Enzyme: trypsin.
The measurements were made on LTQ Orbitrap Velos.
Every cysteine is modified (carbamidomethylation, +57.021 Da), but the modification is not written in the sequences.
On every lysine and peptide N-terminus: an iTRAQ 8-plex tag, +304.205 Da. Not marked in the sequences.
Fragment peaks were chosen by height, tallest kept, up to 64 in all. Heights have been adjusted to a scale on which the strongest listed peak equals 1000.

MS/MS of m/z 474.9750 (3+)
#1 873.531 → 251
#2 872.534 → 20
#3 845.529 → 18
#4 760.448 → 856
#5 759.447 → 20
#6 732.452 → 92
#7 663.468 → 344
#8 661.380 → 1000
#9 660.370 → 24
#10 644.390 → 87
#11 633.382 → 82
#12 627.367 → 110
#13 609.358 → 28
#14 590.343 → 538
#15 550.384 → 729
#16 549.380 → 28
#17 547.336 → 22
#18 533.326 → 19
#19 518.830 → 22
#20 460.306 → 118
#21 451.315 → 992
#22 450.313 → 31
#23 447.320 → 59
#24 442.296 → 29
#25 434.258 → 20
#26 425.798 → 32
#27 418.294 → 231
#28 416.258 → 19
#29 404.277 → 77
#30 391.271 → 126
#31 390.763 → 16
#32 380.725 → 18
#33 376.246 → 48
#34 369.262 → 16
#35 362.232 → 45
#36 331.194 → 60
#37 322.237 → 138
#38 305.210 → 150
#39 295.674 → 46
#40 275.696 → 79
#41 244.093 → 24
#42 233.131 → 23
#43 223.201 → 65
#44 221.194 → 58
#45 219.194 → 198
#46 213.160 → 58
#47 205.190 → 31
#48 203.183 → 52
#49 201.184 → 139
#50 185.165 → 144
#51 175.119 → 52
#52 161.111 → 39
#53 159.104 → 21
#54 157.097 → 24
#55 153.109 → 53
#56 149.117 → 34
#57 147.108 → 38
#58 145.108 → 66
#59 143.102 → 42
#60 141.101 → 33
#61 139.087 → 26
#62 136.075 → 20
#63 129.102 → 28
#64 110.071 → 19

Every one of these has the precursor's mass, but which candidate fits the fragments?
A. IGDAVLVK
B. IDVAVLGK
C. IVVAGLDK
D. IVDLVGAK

Option A, IGDAVLVK. Match counts for b and y ions: 9 for A, 3 for B, 2 for C and 2 for D.

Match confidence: confident
Fragment ions:
- 451.315: y1
- 550.384: y2
- 275.696: y2^2
- 663.468: y3
- 418.294: b1
- 590.343: b3
- 661.380: b4
- 760.448: b5
- 873.531: b6
- 447.320: a2
- 633.382: a4
- 732.452: a5
- 185.165: internal VL-CO
- 213.160: internal VL
- 244.093: internal GDA
- 305.210: tag ion